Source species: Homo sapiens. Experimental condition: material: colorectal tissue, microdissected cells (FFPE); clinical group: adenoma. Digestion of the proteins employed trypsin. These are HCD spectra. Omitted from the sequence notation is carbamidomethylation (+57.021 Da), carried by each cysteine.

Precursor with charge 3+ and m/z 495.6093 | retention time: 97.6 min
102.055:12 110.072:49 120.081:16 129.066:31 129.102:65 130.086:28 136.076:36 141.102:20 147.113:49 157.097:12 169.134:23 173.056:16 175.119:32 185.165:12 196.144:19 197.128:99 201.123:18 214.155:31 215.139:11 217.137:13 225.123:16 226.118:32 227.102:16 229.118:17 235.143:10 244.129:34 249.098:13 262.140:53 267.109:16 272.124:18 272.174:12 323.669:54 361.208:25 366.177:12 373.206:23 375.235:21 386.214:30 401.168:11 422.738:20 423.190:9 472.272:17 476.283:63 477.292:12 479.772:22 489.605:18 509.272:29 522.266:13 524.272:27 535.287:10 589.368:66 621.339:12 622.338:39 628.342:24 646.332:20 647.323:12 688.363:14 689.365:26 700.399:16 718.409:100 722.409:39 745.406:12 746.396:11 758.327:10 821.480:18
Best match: QIGVEHVVVYVN[+0.9840]K 0.99
Mods: deamidation on N12 | Elemental formula: C68H109N17O20 | Precursor error: +1.7 ppm | Share of listed intensity explained: 46% | Cleavages seen: 8 of 12 | Protein: Elongation factor Tu, mitochondrial (TUFM, P49411) | Residues: 173-185 | Organism: Homo sapiens
Labelled peaks:
- 147.113: y1
- 262.140: y2
- 361.208: y3
- 524.272: y4
- 722.409: y6
- 821.480: y7
- 479.772: y8++
- 622.338: y11++
- 129.102: y1-H2O
- 130.086: y1-NH3
- 244.129: y2-H2O
- 535.287: y9-H2O++
- 225.123: b2-NH3
- 509.272: b5-H2O
- 646.332: b6-H2O
- 323.669: b6-H2O++
- 745.406: b7-H2O
- 373.206: b7-H2O++
- 422.738: b8-H2O++
- 472.272: b9-H2O++
- 214.155: a2
- 489.605: parent-H2O+++
- 366.177: VEH internal
- 102.055: immonium E
- 110.072: immonium H
- 136.076: immonium Y